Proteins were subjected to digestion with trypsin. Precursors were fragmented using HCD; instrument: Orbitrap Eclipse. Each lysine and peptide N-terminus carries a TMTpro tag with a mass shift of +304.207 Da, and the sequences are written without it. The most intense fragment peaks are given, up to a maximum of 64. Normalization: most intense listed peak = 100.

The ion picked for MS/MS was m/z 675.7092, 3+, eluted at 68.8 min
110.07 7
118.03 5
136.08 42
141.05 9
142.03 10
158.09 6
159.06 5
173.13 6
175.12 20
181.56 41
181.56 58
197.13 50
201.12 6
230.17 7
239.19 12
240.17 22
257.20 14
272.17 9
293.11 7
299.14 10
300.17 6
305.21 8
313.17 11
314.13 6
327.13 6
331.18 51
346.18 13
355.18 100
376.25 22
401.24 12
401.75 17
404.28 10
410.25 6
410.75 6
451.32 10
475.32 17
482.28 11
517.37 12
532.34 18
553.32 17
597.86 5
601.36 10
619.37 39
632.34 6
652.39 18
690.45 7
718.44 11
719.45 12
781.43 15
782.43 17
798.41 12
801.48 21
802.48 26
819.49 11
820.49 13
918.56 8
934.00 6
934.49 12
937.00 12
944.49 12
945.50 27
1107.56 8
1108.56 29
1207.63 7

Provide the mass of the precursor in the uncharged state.
2024.106 Da, obtained as 3 × (m/z − 1.00728).

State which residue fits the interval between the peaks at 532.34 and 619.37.
For a gap of 87.03, the match is serine (S), with residue mass 87.03.

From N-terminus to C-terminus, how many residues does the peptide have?
The peptide has 16 residues.

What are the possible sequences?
{"AVGSVTVYYEVAGHLR": "99%"}

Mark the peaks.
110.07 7 imm. H
118.03 5 ?
136.08 42 imm. Y
141.05 9 ?
142.03 10 ?
158.09 6 y1-NH3
159.06 5 ?
173.13 6 ?
175.12 20 y1
181.56 41 ?
181.56 58 ?
197.13 50 ?
201.12 6 ?
230.17 7 ?
239.19 12 ?
240.17 22 ?
257.20 14 ?
272.17 9 ?
293.11 7 ?
299.14 10 ?
300.17 6 ?
305.21 8 whole tag
313.17 11 ?
314.13 6 ?
327.13 6 ?
331.18 51 ?
346.18 13 ?
355.18 100 ?
376.25 22 b1
401.24 12 ?
401.75 17 ?
404.28 10 ?
410.25 6 ?
410.75 6 ?
451.32 10 ?
475.32 17 b2
482.28 11 y4
517.37 12 ?
532.34 18 b3
553.32 17 y5
597.86 5 ?
601.36 10 b4-H2O
619.37 39 b4
632.34 6 ?
652.39 18 y6
690.45 7 a5
718.44 11 b5
719.45 12 ?
781.43 15 y7
782.43 17 ?
798.41 12 ?
801.48 21 b6-H2O
802.48 26 ?
819.49 11 b6
820.49 13 ?
918.56 8 b7
934.00 6 ?
934.49 12 ?
937.00 12 ?
944.49 12 y8
945.50 27 ?
1107.56 8 y9
1108.56 29 ?
1207.63 7 ?

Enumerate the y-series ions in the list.
y1, y4, y5, y6, y7, y8 and y9.

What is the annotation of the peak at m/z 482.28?
The identity of the m/z 482.28 peak is y4: the last 4 residues (GHLR), charge 1+.